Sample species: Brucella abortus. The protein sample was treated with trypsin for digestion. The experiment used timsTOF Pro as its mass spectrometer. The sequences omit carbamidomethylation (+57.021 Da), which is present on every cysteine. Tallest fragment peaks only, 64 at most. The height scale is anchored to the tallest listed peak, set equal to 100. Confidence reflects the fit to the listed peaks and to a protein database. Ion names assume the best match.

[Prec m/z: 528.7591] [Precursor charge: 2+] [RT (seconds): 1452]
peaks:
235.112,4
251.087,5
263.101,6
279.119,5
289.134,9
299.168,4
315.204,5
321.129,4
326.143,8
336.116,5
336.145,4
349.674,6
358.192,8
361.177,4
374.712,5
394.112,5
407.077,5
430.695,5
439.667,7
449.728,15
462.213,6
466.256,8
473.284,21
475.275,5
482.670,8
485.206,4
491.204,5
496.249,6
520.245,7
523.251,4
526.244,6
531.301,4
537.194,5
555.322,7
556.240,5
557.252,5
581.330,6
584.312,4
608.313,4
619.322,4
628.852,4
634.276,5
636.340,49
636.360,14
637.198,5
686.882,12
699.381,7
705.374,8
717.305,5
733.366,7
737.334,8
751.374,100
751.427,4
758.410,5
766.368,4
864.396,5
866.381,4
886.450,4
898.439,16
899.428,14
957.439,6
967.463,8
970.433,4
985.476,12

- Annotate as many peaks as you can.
  473.28  y4
636.34  y5 +Y
751.37  y6 +N[Deamidated]
898.44  y7 +F
449.73  y7^2
985.48  y8 +S
619.32  y5-NH3
967.46  y8-H2O
864.40  b8-H2O
520.25  p-NH3^2
263.10  int(FN[Deamidated])

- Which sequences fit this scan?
  1) ASFN[Deamidated]YGLQR	firm, 99%